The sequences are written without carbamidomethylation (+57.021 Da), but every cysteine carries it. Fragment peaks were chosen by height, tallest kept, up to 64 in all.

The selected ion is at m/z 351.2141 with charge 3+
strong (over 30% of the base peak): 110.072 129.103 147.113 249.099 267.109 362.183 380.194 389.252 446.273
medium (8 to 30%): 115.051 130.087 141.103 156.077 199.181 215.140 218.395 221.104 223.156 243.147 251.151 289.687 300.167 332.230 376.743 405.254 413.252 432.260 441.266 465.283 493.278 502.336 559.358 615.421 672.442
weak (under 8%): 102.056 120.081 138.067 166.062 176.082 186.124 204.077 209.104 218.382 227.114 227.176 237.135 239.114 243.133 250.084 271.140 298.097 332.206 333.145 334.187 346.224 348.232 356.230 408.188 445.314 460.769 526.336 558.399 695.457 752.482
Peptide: IEHLIGK[GG]K
Probability: 99%
Modified residues: a diglycine remnant of ubiquitin on K7; Calculated mass: 1050.6186 Da; Error: +1.8 ppm; Intensity explained: 66%; Protein: Probable ATP-dependent RNA helicase DDX47 (DDX47, Q9H0S4); Position in protein: 378-385; Taxon: Homo sapiens; Measured neutral mass: 1050.620 Da; Order taken from the database: I1-E2
Peak assignments:
m/z 147.11: y1
m/z 389.25: y2
m/z 446.27: y3
m/z 559.36: y4
m/z 672.44: y5
m/z 405.25: y6 2+
m/z 243.13: b2
m/z 380.19: b3
m/z 493.28: b4
m/z 129.10: y1-H2O
m/z 130.09: y1-NH3
m/z 460.77: y7-H2O 2+
m/z 362.18: b3-H2O
m/z 215.14: a2
m/z 465.28: a4
m/z 199.18: internal LI-CO
m/z 223.16: internal HL-CO
m/z 227.18: internal LI
m/z 239.11: internal EH-CO
m/z 249.10: internal EH-H2O
m/z 251.15: internal HL
m/z 267.11: internal EH
m/z 300.17: internal GK[GG]
m/z 413.25: internal IGK[GG]
m/z 526.34: internal LIGK[GG]
m/z 102.06: immonium E
m/z 110.07: immonium H

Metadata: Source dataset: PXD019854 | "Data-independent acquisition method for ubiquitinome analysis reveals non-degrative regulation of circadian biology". The sample was taken from Homo sapiens. Protease for the digest: trypsin. Measured on Q Exactive (HCD).